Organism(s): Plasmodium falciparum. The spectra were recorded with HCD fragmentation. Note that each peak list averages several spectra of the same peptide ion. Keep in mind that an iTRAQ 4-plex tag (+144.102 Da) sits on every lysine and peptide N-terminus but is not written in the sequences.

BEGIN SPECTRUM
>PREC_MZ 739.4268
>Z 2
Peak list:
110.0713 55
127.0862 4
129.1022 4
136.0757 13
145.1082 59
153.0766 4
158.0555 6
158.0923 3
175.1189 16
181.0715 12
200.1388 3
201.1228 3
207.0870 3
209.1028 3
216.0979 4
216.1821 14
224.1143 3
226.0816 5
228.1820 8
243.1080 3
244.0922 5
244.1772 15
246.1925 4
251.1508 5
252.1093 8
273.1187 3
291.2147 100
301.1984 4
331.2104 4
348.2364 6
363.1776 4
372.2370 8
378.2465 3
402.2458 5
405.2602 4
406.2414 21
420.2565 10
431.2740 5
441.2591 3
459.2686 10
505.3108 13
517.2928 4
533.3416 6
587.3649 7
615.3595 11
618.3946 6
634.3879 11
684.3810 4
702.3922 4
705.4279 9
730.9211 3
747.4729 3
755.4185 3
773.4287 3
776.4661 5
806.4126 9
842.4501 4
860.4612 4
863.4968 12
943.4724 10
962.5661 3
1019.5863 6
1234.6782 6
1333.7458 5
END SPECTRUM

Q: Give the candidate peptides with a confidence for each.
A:
#1 VSQGVSASLVDK | 0.99

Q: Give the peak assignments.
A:
145.11	tag ion
201.12	int SL
216.10	int SQ
216.18	a1+
244.18	b1+
273.12	int SQG
291.21	y1+
331.21	b2+
406.24	y2+
431.27	a3+
441.26	b3-H2O+
459.27	b3+
505.31	y3+
587.36	a5+
615.36	b5+
618.39	y4+
684.38	b6-H2O+
702.39	b6+
705.43	y5+
730.92	prec-NH3++
755.42	b7-H2O+
773.43	b7+
776.47	y6+
842.45	b8-H2O+
860.46	b8+
863.50	y7+
962.57	y8+
1019.59	y9+
1234.68	y11+

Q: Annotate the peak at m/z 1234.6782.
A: The ion y11+ gives the peak at m/z 1234.6782; it corresponds to the last 11 residues (SQGVSASLVDK), charge 1+.

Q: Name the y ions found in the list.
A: y1, y2, y3, y4, y5, y6, y7, y8, y9 and y11.